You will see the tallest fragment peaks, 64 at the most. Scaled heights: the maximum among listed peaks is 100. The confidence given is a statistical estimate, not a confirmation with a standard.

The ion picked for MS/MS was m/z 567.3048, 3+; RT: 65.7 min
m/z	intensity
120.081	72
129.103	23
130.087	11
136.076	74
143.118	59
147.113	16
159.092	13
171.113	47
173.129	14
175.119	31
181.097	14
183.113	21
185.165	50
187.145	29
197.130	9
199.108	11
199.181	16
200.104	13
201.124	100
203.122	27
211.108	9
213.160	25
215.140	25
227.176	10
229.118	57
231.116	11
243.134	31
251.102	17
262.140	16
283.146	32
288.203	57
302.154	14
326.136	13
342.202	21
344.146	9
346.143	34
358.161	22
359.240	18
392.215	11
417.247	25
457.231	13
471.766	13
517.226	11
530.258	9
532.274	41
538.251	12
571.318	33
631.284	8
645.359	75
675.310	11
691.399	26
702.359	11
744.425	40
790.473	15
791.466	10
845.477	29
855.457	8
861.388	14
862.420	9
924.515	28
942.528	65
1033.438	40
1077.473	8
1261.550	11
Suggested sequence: AVMVDLEPTVIDEIR (confidence 99%)
Mods: none | Theoretical neutral mass: 1698.8862 Da | Intensity explained: 36% | Cleavages seen: 10 of 14 | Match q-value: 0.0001 | Observed mass: 1698.893 Da | Stretches of unproven order: A1-V2, V4-E7
Fragment ions: 143.118 [a2] | 171.113 [b2] | 175.119 [y1] | 288.203 [y2] | 302.154 [b3] | 346.143 [int. MVD] | 358.161 [int. DLE] | 417.247 [y3] | 457.231 [int. VDLE] | 471.766 [y8++] | 532.274 [y4] | 645.359 [y5] | 744.425 [y6] | 845.477 [y7] | 924.515 [y8-H2O] | 942.528 [y8]
Probably mixed in: VLEVDIGDWHFEDK, 3+, precursor 567.94. Ions: 147.113 [y1] | 213.160 [b2] | 262.140 [y2] | 342.202 [b3] | 538.251 [y4] | 675.310 [y5] | 861.388 [y6] | 1033.438 [y8] | 1261.550 [y10]

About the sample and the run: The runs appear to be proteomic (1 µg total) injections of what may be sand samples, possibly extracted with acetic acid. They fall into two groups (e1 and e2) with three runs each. Digested with trypsin. The experiment used HCD for fragmentation.